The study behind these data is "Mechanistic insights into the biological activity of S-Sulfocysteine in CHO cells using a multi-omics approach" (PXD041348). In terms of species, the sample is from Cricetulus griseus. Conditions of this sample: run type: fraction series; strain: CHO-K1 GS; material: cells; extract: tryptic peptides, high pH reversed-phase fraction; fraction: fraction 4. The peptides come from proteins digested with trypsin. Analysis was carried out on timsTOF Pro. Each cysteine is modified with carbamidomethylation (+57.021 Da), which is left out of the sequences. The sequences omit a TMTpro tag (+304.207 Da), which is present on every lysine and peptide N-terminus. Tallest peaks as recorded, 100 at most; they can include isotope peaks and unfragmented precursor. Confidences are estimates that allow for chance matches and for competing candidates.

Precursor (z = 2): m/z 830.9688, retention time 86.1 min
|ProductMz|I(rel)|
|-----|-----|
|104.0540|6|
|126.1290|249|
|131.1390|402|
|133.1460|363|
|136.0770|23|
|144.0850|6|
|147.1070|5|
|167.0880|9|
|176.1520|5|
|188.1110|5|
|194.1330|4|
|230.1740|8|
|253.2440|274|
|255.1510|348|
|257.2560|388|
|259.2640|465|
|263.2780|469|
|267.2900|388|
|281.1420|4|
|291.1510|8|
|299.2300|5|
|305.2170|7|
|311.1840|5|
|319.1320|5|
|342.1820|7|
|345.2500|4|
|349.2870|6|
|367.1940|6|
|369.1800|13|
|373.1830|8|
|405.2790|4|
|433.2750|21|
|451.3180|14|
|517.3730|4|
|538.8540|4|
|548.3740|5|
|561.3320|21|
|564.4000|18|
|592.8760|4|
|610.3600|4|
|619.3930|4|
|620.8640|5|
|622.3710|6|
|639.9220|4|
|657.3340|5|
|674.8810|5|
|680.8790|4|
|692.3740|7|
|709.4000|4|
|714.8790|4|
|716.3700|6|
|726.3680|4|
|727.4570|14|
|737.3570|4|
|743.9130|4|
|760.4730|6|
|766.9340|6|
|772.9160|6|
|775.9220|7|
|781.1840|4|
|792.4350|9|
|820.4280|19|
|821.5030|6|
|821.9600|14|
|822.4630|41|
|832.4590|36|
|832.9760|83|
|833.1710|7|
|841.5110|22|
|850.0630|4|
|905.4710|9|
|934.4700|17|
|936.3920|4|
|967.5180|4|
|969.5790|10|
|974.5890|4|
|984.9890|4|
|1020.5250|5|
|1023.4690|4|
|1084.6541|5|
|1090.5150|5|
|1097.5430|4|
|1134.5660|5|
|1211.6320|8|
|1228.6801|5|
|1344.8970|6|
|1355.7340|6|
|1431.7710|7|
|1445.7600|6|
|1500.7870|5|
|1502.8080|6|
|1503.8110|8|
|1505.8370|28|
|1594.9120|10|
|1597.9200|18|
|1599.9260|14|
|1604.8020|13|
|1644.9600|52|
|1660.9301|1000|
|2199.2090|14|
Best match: QQMQNYLK
ID confidence: highly likely
Lower-ranked matches: -
Elemental formula: C61[13C]14H123N15[15N]4O20S
Share of listed intensity explained: 44%
Bonds covered: 7 of 7
Order taken from the database: none
Fragment ions: 104.0540 = immonium M | 126.1290 = tag reporter | 131.1390 = tag reporter | 133.1460 = tag reporter | 136.0770 = immonium Y | 405.2790 = a1 | 433.2750 = b1 | 451.3180 = y1 | 561.3320 = b2 | 564.4000 = y2 | 692.3740 = b3 | 727.4570 = y3 | 792.4350 = a4 | 820.4280 = b4 | 821.9600 = precursor-H2O(2+) | 822.4630 = precursor-NH3(2+) | 841.5110 = y4 | 934.4700 = b5 | 969.5790 = y5 | 1097.5430 = b6 | 1211.6320 = y7-NH3 | 1228.6801 = y7 | 1660.9301 = precursor